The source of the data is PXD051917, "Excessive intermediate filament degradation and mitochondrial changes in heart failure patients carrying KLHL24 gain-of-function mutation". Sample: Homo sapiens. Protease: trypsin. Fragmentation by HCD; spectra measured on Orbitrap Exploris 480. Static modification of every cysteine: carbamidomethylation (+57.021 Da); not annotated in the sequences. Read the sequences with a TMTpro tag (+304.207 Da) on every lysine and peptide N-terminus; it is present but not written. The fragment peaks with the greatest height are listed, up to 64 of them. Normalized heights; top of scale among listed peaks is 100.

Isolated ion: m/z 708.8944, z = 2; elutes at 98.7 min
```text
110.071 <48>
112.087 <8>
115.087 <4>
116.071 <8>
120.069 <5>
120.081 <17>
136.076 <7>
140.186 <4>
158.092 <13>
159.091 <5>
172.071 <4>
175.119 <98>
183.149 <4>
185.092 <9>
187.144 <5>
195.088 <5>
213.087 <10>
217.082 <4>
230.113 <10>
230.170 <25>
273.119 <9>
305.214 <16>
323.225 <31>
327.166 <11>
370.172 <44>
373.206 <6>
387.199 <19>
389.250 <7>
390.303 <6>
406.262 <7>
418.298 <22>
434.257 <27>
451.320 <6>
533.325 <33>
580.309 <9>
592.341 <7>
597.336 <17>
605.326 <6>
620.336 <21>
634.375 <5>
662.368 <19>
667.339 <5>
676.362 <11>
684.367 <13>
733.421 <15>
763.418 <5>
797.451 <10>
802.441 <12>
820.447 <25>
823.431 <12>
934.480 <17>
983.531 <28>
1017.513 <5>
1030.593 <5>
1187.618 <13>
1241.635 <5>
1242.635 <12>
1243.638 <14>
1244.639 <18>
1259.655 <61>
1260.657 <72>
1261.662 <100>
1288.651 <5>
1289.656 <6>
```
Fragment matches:
y1 175.119
y3 387.199
y5 597.336
y6 684.367
y7 797.451
y8 983.531
b1 434.257
b2 620.336
b3 733.421
b4 820.447
b6 1030.593
y1-NH3 158.092
y2-NH3 273.119
y3-NH3 370.172
y5-NH3 580.309
y6-NH3 667.339
b4-H2O 802.441
a1 406.262
a2 592.341
imm(R-NH3) 112.087
imm(W) 159.091
cleaved tag 305.214
Possible sequences:
- EWLSPLPDR, confident, 99%
Modifications: only the fixed ones
Formula: C59[13C]7H102N14[15N]2O18
Calculated mass: 1415.7734 Da
Precursor error: +0.6 ppm
Explained intensity: 38%
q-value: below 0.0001
From protein: Protein IWS1 homolog (IWS1, Q96ST2)
Species: Homo sapiens
Observed mass: 1415.774 Da
Residues whose order the peaks leave open: P5-L6, P7-D8